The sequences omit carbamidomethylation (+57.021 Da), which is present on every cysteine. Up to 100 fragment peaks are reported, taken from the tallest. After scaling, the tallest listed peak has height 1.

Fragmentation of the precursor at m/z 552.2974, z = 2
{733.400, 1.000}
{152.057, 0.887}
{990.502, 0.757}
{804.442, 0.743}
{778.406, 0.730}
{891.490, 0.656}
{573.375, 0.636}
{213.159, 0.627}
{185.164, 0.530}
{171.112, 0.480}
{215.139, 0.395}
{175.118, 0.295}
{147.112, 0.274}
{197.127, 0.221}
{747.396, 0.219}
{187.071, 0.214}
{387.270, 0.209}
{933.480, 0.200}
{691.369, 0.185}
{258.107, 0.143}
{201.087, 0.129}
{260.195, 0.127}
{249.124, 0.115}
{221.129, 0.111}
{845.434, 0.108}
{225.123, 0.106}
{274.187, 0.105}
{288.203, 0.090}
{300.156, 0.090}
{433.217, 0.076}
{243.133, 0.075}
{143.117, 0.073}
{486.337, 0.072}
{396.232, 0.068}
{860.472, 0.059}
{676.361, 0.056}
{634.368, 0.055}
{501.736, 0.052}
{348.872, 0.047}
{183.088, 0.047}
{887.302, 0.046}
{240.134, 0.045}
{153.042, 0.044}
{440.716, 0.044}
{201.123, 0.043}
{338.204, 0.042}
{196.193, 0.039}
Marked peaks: a2 143.117, b2 171.112, y1 175.118, internal-VL-28 185.164, internal-GE 187.071, internal-EA 201.087, internal-VL 213.159, internal-GEA 258.107, y2 288.203, b3 300.156, y3 387.270, y4 486.337, y5 573.375, y6 733.400, y7 804.442, y8 933.480, y9 990.502
Hits:
  LGEACSVVLR 99%
Calculated mass: 1102.5805 Da
Mass error: -0.2 ppm
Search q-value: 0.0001
From protein: T-complex protein 1 subunit beta (cct-2, P47207)
Protein positions: 361-370

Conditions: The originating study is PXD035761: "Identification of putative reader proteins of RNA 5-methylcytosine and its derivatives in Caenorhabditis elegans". The specimen is from Caenorhabditis elegans. Sample conditions: material: whole worm lysate, RNA bait pulldown; time: gravid adult; medium: NGM plates with E. coli HB101. Digested with trypsin. Instrument | Q Exactive. Note that fragments of known charge are reported as if singly charged.